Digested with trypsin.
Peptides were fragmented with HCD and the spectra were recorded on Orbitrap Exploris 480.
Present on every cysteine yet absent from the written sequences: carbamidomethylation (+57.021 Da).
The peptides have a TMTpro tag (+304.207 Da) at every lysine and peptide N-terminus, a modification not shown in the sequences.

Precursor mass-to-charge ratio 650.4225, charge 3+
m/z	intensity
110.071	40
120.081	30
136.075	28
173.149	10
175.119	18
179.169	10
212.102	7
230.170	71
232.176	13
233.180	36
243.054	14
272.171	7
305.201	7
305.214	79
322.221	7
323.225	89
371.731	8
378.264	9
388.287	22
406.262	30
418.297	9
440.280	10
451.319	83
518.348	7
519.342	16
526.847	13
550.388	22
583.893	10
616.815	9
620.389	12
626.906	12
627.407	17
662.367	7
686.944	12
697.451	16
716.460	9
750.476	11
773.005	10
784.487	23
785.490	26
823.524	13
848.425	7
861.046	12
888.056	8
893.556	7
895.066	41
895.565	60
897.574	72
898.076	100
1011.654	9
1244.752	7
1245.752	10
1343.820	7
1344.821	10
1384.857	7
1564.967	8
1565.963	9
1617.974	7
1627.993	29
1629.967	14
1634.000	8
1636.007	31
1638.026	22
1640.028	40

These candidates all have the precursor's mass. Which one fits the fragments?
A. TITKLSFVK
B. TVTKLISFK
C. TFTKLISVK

Option A.

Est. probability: 99%
Marked peaks: Imm-F (120.081), intact tag (305.214), a1 (378.264), b1 (406.262), y5-H2O++ (440.280), y1 (451.319), b4-NH3++ (518.348), b2 (519.342), b4++ (526.847), y2 (550.388), b3 (620.389), b6++ (626.906), b6++ M+1 (627.407), y3 (697.451), y4 (784.487), y5 (897.574)